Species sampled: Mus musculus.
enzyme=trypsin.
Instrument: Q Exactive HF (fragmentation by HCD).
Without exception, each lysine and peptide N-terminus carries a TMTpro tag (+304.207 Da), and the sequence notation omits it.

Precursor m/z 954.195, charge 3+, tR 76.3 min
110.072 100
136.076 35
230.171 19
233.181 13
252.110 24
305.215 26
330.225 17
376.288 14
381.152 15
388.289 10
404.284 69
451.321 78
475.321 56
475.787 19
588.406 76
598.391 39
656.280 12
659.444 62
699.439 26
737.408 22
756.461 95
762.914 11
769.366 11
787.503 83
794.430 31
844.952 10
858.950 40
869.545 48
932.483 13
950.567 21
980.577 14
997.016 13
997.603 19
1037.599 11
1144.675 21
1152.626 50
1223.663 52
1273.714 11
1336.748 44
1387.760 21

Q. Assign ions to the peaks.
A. 451.321: y1 +K, 598.391: y2 +F, 699.439: y3 +T, 756.461: y4 +G, 869.545: y5 +L, 997.603: y6 +Q, 1144.675: y7 +F, 1273.714: y8 +E, 1387.760: y9 +N, 762.914: y10++ +H, 404.284: b1 +V, 475.321: b2 +A, 588.406: b3 +L, 659.444: b4 +A, 787.503: b5 +Q, 950.567: b6 +Y, 1037.599: b7 +S, 1152.626: b8 +D, 1223.663: b9 +A, 1336.748: b10 +L, 737.408: b11++ +H, 794.430: b12++ +N, 858.950: b13++ +E, 932.483: b14++ +F, 980.577: y6-NH3, 376.288: a1, 252.110: internal HN, 381.152: internal HNE, 110.072: immonium H, 136.076: immonium Y, 305.215: cleaved tag

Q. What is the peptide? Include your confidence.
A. {"VALAQYSDALHNEFQLGTFK": "99%"}

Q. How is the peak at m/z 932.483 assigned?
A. The peak at m/z 932.483 comes from b14++, that is, the first 14 residues (VALAQYSDALHNEF), charge 2+.